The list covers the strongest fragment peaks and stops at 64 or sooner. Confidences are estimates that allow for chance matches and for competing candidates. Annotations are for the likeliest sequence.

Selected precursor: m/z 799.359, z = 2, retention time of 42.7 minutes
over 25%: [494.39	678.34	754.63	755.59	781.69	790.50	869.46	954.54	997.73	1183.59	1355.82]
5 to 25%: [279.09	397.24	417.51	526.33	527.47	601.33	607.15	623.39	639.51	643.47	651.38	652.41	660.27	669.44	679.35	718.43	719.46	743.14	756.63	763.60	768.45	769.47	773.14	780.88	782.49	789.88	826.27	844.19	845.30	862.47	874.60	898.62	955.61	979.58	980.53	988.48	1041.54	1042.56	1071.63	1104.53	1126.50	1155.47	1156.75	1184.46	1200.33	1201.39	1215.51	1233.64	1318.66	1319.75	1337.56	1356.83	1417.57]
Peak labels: 494.39 [y4], 623.39 [y5], 869.46 [y7], 997.73 [y8], 1126.50 [y9], 1183.59 [y10], 1355.82 [y12], 678.34 [y12²⁺], 743.14 [y13²⁺], 601.33 [b6], 1104.53 [b10], 1233.64 [b11], 1417.57 [b13], 979.58 [y8-H2O], 1337.56 [y12-H2O], 669.44 [y12-H2O²⁺], 397.24 [b4-H2O], 826.27 [b8-H2O], 1215.51 [b11-H2O], 1318.66 [a12], 790.50 [p-H2O²⁺], 1184.46 [y10 M+1], 1356.83 [y12 M+1]
Rank 1: IEGDGEQDMEEIAR[Label:13C(6)]
Estimated confidence: 99%
Mods: a heavy SILAC label on R14
Formula: C57[13C]6H102N18O28S
Theoretical neutral mass: 1596.7033 Da
Explained intensity: 44%
From protein: Caldesmon 1 (Cald1, E9QA15)
Position in protein: 238-251
Taxon: Mus musculus

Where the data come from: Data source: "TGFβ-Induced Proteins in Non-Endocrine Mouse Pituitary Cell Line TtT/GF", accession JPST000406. The sample was sourced from Mus musculus. Digestion enzyme: trypsin. Acquisition instrument: LTQ Orbitrap. Fragment tolerance: 0.5 m/z.